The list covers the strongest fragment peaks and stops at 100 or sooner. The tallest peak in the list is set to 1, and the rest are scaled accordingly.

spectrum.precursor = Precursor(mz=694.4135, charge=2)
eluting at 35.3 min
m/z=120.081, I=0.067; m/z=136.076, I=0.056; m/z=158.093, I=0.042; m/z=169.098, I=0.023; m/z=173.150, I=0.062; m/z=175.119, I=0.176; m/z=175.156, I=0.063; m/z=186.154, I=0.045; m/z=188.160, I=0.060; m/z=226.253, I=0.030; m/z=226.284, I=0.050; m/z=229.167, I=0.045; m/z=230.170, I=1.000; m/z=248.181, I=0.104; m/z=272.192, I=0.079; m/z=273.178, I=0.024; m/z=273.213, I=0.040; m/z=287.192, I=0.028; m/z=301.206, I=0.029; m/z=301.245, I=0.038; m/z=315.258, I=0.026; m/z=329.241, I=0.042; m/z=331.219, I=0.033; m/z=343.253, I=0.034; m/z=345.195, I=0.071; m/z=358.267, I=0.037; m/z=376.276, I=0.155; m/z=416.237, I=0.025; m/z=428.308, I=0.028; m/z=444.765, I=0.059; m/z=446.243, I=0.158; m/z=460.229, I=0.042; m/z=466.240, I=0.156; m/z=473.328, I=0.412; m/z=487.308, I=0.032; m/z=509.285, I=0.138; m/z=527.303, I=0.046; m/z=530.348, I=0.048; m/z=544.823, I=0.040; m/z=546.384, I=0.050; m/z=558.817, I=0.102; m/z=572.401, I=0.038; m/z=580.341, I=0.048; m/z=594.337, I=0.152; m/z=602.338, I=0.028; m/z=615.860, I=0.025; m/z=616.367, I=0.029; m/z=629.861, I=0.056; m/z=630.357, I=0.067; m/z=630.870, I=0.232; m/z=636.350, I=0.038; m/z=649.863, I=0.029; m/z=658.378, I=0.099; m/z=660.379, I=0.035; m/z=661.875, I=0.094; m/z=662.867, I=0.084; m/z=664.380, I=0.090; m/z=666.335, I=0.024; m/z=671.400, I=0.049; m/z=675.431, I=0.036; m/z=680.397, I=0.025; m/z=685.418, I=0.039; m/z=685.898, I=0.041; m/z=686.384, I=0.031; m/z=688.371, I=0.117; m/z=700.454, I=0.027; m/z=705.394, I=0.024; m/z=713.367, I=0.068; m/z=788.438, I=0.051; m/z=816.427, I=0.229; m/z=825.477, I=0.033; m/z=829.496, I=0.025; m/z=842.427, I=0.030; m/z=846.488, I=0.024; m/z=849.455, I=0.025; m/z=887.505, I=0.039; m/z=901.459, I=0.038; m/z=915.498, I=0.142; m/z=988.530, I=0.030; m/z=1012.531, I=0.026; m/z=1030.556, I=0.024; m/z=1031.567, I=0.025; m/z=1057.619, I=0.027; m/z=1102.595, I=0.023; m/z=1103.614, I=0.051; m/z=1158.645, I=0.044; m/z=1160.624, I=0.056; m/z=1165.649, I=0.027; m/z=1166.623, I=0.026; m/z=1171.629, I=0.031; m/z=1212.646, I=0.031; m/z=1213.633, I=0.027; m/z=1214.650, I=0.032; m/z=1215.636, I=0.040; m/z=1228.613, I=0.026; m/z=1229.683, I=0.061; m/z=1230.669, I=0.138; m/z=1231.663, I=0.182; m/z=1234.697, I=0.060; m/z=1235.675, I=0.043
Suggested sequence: (tmt)-TDLEQVPK(tmt) (prob. 99%)
Mods: a TMT 6/10/11-plex tag on the N-terminus and a TMT 6/10/11-plex tag on K8 | Calculated mass: 1386.8124 Da | Error: +0.0 ppm | Bonds covered: 7 of 7 | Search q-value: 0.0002 | From protein: Vacuolar protein sorting-associated protein 54 (VPS54, Q9P1Q0) | Taxon: Homo sapiens | Order taken from the database: none
What each peak is:
230.170	intact tag
331.219	b1
358.267	y1-H2O
376.276	y1
446.243	b2
473.328	y2
572.401	y3
660.379	a4
685.898	p-NH3++
688.371	b4
700.454	y4
788.438	a5
816.427	b5
829.496	y5
887.505	a6
915.498	b6
1057.619	y7

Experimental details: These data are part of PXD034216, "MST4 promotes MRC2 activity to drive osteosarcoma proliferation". Sample species: Homo sapiens. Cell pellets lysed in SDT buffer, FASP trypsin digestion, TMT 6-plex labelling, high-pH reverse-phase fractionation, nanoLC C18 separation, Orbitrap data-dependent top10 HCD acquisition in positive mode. The sample: strain: SaOS-2; material: osteosarcoma cells; tmt mix: MST4 overexpression and empty vector control, three replicates each. The sample was digested using trypsin. Fragmentation by HCD; spectra measured on Orbitrap Fusion.